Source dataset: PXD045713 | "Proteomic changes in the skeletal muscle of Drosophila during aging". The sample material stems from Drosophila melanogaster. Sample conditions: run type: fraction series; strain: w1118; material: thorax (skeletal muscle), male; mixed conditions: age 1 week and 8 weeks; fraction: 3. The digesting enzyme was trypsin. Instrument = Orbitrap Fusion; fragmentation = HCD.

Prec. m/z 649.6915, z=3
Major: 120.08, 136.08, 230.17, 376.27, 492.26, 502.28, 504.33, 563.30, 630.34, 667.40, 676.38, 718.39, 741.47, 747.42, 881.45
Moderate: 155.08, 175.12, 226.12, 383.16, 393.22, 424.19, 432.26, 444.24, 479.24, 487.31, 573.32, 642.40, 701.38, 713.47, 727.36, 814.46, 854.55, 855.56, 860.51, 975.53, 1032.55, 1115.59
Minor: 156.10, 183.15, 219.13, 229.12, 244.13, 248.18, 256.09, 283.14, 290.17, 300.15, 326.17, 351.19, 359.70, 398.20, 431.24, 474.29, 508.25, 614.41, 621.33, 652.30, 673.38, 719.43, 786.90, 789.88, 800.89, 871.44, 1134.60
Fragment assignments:
376.27,y1 +K[TMT6plex]
504.33,y2 +Q
667.40,y3 +Y
814.46,y4 +F
492.26,b2 +[TMT6plex]-FD
563.30,b3 +A
676.38,b4 +L
747.42,b5 +A
860.51,b6 +L
975.53,b7 +D
1032.55,b8 +G
487.31,y2-NH3
1115.59,b9-H2O
719.43,a5
229.12,internal-LD
300.15,internal-DAL
120.08,immonium F
136.08,immonium Y
230.17,cleaved tag
Best match: [TMT6plex]-FDALALDGTFYQK[TMT6plex]
Match probability: 99%
PTMs: a TMT 6/10/11-plex tag on the N-terminus and a TMT 6/10/11-plex tag on K13 | Elemental formula: C86[13C]8H141N17[15N]2O25 | Calculated monoisotopic mass: 1946.0555 Da | Intensity explained: 52% | Cleavages seen: 11 of 12 | Precursor neutral mass: 1946.053 Da